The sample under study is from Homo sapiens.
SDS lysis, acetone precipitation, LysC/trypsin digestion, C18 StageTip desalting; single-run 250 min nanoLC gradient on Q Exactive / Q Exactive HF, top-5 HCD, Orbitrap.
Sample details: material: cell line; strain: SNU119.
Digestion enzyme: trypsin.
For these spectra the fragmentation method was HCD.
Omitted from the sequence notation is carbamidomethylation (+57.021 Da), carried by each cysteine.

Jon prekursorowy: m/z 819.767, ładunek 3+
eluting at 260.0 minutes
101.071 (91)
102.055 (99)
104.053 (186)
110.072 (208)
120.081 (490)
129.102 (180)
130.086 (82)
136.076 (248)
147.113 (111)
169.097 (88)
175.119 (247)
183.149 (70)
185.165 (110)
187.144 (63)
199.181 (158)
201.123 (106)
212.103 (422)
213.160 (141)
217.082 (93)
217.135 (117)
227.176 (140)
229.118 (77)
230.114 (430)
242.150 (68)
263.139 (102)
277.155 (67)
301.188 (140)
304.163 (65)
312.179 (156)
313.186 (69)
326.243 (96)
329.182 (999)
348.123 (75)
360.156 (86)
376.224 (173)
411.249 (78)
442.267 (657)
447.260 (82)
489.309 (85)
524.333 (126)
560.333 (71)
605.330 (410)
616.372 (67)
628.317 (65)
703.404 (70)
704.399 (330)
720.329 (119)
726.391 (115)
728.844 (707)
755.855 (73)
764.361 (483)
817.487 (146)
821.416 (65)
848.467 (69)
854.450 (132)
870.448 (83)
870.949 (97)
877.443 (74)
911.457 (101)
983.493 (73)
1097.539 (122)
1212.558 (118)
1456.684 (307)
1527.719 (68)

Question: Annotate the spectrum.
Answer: {"y1": 175.119, "y2": 312.179, "y3": 411.249, "y4": 524.333, "y6": 726.391, "y7": 854.450, "y8": 983.493, "y9": 1097.539, "y10": 1212.558, "y12": 1456.684, "y12^2": 728.844, "y13": 1527.719, "y13^2": 764.361, "y15^2": 877.443, "b2": 230.114, "b3": 329.182, "b4": 442.267, "b5": 605.330, "b6": 704.399, "b7": 817.487, "y12-NH3^2": 720.329, "y13-NH3^2": 755.855, "b2-H2O": 212.103, "a3": 301.188, "int AP": 169.097, "int VL-CO": 185.165, "int IL-CO": 199.181, "int DL-CO": 201.123, "int VL": 213.160, "int IL": 227.176, "int DL": 229.118, "int YV": 263.139, "int LY": 277.155, "int VIL": 326.243, "int PFD": 360.156, "int VLY": 376.224, "int LYVI": 489.309, "imm(Q)": 101.071, "imm(E)": 102.055, "imm(H)": 110.072, "imm(F)": 120.081, "imm(Y)": 136.076}

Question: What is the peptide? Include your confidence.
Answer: (carb)-SVVLYVILAPFDNEQSDLVHR
Posterior probability: 99%

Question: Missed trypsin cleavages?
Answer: Missed sites: 0.

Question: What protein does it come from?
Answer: 26S proteasome non-ATPase regulatory subunit 12 (PSMD12, O00232), residues 269 to 289.